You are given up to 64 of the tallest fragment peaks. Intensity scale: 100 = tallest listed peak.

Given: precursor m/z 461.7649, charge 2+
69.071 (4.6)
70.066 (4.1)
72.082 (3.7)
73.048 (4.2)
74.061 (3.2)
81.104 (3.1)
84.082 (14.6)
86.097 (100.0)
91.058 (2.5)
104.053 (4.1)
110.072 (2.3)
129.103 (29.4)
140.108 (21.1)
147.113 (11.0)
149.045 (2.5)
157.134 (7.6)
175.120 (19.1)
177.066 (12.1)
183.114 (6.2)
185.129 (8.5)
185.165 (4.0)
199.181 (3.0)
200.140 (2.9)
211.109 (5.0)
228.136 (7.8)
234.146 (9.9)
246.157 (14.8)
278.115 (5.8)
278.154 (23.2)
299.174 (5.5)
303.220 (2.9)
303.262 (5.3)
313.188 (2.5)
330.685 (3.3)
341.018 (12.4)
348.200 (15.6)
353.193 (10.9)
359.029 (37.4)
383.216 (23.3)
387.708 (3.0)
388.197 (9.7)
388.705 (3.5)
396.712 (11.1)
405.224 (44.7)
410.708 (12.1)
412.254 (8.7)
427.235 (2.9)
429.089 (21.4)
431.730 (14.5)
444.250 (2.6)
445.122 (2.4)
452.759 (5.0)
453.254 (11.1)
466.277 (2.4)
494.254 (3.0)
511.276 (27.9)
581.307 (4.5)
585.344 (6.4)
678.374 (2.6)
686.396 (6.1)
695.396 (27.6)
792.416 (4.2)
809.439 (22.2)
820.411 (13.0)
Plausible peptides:
  INK(+56.03)QHAR - probable, 90%
Mods: propionylation on K3; Formula: C39H67N15O11; Bond coverage: 6 of 6; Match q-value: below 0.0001; Source protein: Histone acetyltransferase type B catalytic subunit (HAT1, O14929); Species: Homo sapiens; Neutral mass: 921.515 Da
Assigned peaks:
86.097,L/I immonium
110.072,H immonium
175.120,y1
200.140,a2
211.109,b2-NH3
228.136,b2
246.157,y2
299.174,int. NK(+56.03)
313.188,int. K(+56.03)Q
348.200,y5²⁺
383.216,y3
396.712,y6-NH3²⁺
405.224,y6²⁺
412.254,b3
427.235,int. NK(+56.03)Q
452.759,precursor-H2O²⁺
453.254,precursor-NH3²⁺
511.276,y4
678.374,y5-NH3
695.396,y5
792.416,y6-NH3
809.439,y6

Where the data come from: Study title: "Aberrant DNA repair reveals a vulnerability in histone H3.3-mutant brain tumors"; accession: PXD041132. Sample: Homo sapiens. Total extracts run on SDS-PAGE; histone and SNAP-H3.3 bands excised, propionylated, trypsin digested, C8 StageTip cleaned; C18 nanoLC 50-min gradient, Q Exactive HF DDA top10. Sample conditions: strain: U2OS; material: cells (histone gel bands from total extract). Digestion protease: trypsin. Spectra were acquired by HCD fragmentation; the instrument was Q Exactive HF.